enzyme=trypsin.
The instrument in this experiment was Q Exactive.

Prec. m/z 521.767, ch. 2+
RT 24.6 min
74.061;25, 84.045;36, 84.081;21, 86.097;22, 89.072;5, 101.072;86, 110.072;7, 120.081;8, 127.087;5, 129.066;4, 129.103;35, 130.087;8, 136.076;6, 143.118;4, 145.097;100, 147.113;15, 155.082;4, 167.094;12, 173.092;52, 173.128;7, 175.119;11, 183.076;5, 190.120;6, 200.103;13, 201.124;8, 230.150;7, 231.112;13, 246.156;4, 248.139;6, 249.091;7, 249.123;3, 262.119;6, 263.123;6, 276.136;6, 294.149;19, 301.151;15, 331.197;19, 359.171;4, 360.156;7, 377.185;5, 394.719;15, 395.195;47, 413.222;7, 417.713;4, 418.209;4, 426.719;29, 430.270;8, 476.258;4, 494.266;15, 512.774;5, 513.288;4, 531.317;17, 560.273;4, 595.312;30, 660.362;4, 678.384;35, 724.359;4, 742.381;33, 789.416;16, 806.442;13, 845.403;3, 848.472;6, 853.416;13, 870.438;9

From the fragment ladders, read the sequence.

Given a precursor m/z of 521.767 and a charge of 2+, the neutral mass equals 1041.519 Da.

y series, reading in from the C-terminus, initial value water plus a proton (19.018):
y1 147.113: +128.095 = K
y2 294.149: +147.036 = M(+15.99)
y3 395.195: +101.046 = T
y4 494.266: +99.071 = V
y5 595.312: +101.046 = T
y6 742.381: +147.069 = F
y7 870.438: +128.057 = Q
Beyond the last y ion, up to the whole peptide (MH+): 172.09 = a gap that may be A + T (this step gives no order)

Starting from a proton (1.007), the b series reads from the N-terminus:
b2 173.092: +172.085 = a gap that may be A + T (this step gives no order)
b3 301.151: +128.059 = Q

Together the steps give [172.085]QFTVTM(ox)K, with each open stretch written as its mass.

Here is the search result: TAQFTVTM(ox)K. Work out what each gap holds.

TA accounts for the 172.085 gap (calc. 172.085).
Total: 1041.516 Da calculated, 1041.519 Da from the precursor.

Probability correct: 99%
Explained peaks:
- a1+, 74.061
- immonium Q-NH3, 84.045
- immonium K-NH3, 84.081
- immonium Q, 101.072
- immonium F, 120.081
- y1-H2O+, 129.103
- y1-NH3+, 130.087
- a2+, 145.097
- y1+, 147.113
- b2-H2O+, 155.082
- b2+, 173.092
- int(TV-CO), 173.128
- int(AQ), 200.103
- int(TV), 201.124
- y2-CH4SO+, 230.150
- int(FT-H2O), 231.112
- int(TM(ox)), 249.091
- int(FT), 249.123
- y2-H2O+, 276.136
- y2+, 294.149
- b3+, 301.151
- y3-CH4SO+, 331.197
- y3-H2O+, 377.185
- y3+, 395.195
- y7-H2O++, 426.719
- y4-CH4SO+, 430.270
- y4-H2O+, 476.258
- y4+, 494.266
- y5-CH4SO+, 531.317
- y5+, 595.312
- y6-CH4SO+, 678.384
- y6+, 742.381
- y7-CH4SO+, 806.442
- y7-NH3+, 853.416
- y7+, 870.438